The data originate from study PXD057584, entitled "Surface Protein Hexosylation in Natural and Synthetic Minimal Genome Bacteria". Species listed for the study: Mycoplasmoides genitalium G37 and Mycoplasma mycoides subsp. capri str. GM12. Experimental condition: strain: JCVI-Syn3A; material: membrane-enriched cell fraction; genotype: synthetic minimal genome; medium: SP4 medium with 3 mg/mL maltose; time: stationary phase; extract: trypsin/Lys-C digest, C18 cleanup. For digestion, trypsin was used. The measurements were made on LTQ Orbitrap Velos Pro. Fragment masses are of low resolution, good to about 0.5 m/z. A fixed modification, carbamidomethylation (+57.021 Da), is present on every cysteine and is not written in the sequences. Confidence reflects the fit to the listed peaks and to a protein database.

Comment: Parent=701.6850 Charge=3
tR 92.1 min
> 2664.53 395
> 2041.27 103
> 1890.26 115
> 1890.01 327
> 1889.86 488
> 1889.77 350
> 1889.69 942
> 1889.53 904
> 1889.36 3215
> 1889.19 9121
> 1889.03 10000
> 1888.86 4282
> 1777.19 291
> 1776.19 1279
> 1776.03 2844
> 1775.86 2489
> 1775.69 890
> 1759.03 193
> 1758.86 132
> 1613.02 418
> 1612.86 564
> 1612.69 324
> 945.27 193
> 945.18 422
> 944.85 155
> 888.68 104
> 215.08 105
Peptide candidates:
  TLLYNIHTNDWDDELLK (tentative, 60%)
Peak labels: 1889.03 y15 | 1776.03 y14 | 1612.86 y13 | 945.18 y15 2+